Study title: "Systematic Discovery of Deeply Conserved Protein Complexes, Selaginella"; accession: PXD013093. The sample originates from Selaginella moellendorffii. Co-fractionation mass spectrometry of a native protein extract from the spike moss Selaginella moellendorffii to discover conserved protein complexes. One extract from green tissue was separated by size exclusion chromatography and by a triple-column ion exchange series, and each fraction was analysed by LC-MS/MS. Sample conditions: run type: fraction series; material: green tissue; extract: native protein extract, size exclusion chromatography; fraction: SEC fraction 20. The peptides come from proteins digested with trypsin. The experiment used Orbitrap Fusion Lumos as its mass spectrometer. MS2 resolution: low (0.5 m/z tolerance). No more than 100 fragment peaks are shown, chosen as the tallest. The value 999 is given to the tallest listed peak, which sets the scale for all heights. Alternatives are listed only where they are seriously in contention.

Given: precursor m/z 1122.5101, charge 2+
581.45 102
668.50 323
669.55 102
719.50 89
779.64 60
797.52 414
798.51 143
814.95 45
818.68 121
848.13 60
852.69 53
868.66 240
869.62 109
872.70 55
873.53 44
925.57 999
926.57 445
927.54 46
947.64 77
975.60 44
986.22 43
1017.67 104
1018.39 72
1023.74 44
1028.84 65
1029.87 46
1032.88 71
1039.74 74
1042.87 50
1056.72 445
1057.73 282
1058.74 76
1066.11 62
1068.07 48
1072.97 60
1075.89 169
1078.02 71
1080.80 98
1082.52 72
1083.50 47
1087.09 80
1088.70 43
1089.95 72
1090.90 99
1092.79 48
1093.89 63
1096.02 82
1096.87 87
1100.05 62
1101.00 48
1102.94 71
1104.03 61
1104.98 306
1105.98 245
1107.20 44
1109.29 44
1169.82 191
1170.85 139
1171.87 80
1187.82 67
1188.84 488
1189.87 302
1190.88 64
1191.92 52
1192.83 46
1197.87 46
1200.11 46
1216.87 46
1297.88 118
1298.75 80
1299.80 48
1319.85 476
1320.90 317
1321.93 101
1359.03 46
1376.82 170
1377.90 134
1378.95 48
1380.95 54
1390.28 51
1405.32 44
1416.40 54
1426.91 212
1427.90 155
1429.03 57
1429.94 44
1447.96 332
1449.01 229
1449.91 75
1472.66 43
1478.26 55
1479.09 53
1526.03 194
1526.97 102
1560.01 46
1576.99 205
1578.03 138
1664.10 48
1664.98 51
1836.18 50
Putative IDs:
1. DEFVEVVEQLMGAESGDSFR | 99%
PTMs: none; Molecular formula: C96H146N24O36S; Precursor error: +0.2 ppm; Intensity explained: 64%; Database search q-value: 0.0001; Neutral mass: 2243.006 Da
Marked peaks:
y5: 581.45
y6: 668.50
y6 isotope: 669.55
b6: 719.50
y7-H2O: 779.64
y7: 797.52
y7 isotope: 798.51
b7: 818.68
y8: 868.66
y8 isotope: 869.62
y9: 925.57
y9 isotope: 926.57
b8: 947.64
y10-NH3: 1039.74
y10: 1056.72
b9: 1075.89
y11: 1169.82
b10: 1188.84
b10 isotope: 1189.87
y12: 1297.88
y12 isotope: 1298.75
b11: 1319.85
b11 isotope: 1320.90
b12: 1376.82
b12 isotope: 1377.90
y13: 1426.91
y13 isotope: 1427.90
b13: 1447.96
b13 isotope: 1449.01
y14: 1526.03
y14 isotope: 1526.97
b14-NH3: 1560.01
b14: 1576.99
b14 isotope: 1578.03
b15: 1664.10
b15 isotope: 1664.98